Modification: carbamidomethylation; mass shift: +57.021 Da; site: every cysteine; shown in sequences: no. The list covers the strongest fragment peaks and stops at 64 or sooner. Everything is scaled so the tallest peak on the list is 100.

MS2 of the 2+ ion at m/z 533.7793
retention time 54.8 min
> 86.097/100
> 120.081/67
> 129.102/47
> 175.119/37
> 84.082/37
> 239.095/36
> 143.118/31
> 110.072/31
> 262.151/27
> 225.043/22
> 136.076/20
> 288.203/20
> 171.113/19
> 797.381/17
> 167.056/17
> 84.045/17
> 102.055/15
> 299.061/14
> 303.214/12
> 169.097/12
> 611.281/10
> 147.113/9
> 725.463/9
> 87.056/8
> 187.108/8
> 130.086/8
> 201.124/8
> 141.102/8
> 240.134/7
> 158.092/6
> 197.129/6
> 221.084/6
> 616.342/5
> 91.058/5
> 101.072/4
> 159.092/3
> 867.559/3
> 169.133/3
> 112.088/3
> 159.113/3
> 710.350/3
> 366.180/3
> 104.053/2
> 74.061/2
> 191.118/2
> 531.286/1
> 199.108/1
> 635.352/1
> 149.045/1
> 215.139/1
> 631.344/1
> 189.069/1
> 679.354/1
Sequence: GLVSVSFDSR
Chance of being right: 0.98
Modified residues: none | Calculated monoisotopic mass: 1065.5455 Da | Share of listed intensity explained: 46% | Cleavages seen: 6 of 9 | Order not fixed by the main ion series: G1-L2, S6-D8
Ions assigned: y1 at 175.119, y2 at 262.151, y5 at 611.281, y6 at 710.350, y7 at 797.381, b2 at 171.113, y1-17 at 158.092, a2 at 143.118, internal VS-28 at 159.113, internal VS-18 at 169.097, internal VS at 187.108, imm L/I at 86.097, imm R-17 at 112.088, imm F at 120.081

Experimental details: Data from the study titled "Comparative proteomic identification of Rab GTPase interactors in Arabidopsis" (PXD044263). Origin (species): Arabidopsis thaliana. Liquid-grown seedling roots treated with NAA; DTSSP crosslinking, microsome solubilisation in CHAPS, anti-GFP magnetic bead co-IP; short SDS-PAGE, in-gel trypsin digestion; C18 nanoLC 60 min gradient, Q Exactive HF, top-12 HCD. Experimental condition: strain: Col-0; material: roots; treatment: naphthyl acetic acid; dose: 5 µM; time: 3 days after treatment (17 days growth); medium: 0.3x Murashige and Skoog, 1% sucrose, liquid; extract: anti-GFP co-immunoprecipitation of crosslinked microsomes. Proteins were proteolysed with trypsin.